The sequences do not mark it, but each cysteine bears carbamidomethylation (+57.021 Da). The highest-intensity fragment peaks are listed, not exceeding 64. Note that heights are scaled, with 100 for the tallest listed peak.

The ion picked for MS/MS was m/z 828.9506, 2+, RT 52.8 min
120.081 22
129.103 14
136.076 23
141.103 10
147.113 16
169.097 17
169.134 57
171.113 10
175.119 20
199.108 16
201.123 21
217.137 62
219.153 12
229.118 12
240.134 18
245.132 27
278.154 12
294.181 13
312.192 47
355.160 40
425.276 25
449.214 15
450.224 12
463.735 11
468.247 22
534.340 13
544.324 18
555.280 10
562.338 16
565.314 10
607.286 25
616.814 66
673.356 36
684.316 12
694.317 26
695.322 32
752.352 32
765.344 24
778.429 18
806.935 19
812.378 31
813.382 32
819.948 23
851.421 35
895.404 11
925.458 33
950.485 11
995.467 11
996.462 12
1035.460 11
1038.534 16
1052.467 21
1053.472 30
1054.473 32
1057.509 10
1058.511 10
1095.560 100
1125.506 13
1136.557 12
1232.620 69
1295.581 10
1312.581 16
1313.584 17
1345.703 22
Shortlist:
- TPILHGLCSLGFSVR (0.99)
Matched intensity: 40% | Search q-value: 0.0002 | Species: Psylliodes chrysocephalus
Peaks accounted for:
175.119 → y1+
565.314 → y5+
925.458 → y8+
1038.534 → y9+
1095.560 → y10+
1232.620 → y11+
616.814 → y11++
1345.703 → y12+
673.356 → y12++
778.429 → y14++
199.108 → b2+
312.192 → b3+
425.276 → b4+
562.338 → b5+
294.181 → b3-H2O+
544.324 → b5-H2O+
171.113 → a2+
534.340 → a5+
819.948 → parent-H2O++
120.081 → F immonium
Apparently also in the isolation window: IMPAADLSEQISTAGTEASGTGNMK [z=3] - y1+ 147.113, b2+ 245.132, y2+ 278.154, y4+ 449.214, y6+ 607.286, y7+ 694.317, y11+ 1052.467

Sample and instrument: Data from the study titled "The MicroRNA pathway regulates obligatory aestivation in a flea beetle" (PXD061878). In terms of species, the sample is from Psylliodes chrysocephalus. The digestion used trypsin. Acquisition: HCD on Q Exactive.